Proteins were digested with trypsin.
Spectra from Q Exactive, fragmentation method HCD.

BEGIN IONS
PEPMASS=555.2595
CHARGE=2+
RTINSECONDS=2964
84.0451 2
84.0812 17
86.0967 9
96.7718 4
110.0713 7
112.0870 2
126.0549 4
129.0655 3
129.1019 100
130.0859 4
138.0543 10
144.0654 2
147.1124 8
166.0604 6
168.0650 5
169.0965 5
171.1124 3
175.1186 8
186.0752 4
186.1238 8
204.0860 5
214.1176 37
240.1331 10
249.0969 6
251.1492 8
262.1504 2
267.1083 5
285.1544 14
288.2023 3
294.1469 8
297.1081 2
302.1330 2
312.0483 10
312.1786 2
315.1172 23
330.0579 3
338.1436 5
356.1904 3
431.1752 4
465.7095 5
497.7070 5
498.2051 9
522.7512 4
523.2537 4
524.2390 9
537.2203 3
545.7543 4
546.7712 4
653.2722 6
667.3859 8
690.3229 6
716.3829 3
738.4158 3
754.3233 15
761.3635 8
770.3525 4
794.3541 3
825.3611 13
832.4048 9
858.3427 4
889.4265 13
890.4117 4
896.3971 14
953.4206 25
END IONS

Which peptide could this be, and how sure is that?
(cam)-VGAATETEM(ox)K [0.85]

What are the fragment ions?
m/z 84.0451: immonium E-18
m/z 84.0812: immonium K-17
m/z 129.0655: int(GA)
m/z 129.1019: a1
m/z 130.0859: y1-17
m/z 147.1124: y1
m/z 186.1238: a2
m/z 214.1176: b2
m/z 285.1544: b3
m/z 294.1469: y2
m/z 302.1330: int(ATE)
m/z 356.1904: b4
m/z 524.2390: y4
m/z 653.2722: y5
m/z 690.3229: y6-64
m/z 754.3233: y6
m/z 761.3635: y7-64
m/z 825.3611: y7
m/z 832.4048: y8-64
m/z 889.4265: y9-64
m/z 896.3971: y8
m/z 953.4206: y9

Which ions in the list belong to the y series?
y1, y2, y4, y5, y6, y7, y8 and y9.

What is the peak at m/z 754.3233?
m/z 754.3233 is identified as y6, representing the last 6 residues (TETEMK), charge 1+.